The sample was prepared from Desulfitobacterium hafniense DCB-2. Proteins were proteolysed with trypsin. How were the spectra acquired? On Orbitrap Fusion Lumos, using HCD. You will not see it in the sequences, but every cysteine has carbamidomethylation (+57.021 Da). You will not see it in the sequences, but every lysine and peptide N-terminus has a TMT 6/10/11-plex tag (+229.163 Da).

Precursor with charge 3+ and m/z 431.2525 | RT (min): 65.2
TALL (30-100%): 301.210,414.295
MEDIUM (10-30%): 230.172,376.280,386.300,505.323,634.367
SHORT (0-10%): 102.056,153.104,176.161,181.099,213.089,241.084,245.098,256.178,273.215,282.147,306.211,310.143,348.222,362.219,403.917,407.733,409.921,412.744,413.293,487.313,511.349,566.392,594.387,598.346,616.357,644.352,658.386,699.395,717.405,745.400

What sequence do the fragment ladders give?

The precursor is at m/z 431.2525, its charge is 3+, and its neutral mass is 1290.736 Da.

y ions read from the C-terminal end; the starting point is water plus a proton (19.018):
y1 376.280: +357.262 = K(+229.16)
y2 505.323: +129.043 = E
y3 634.367: +129.044 = E
Remainder from the last y ion to MH+: 657.38 = residues left unassigned

b series, read from the N-terminus, beginning at a proton (1.007):
b1 301.210: +300.203 = A with the terminal +229.16
b2 414.295: +113.085 = L/I
b3 511.349: +97.054 = P
b4 658.386: +147.037 = M(+15.99)
The last b ion falls 615.35 short of MH+ minus water, which corresponds to residues left unassigned

Result: ALPM[+15.9949]EEK, 1290.726 Da (calculated). The ladders do not distinguish L from I.

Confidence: very strong, 99%
Peaks accounted for: 102.056 imm(E), 230.172 cleaved tag, 245.098 internal PM[+15.9949], 273.215 a1, 301.210 b1, 376.280 y1, 386.300 a2, 409.921 precursor-CH4SO+++, 414.295 b2, 487.313 y2-H2O, 505.323 y2, 511.349 b3, 594.387 b4-CH4SO, 616.357 y3-H2O, 634.367 y3, 658.386 b4, 717.405 y4-CH4SO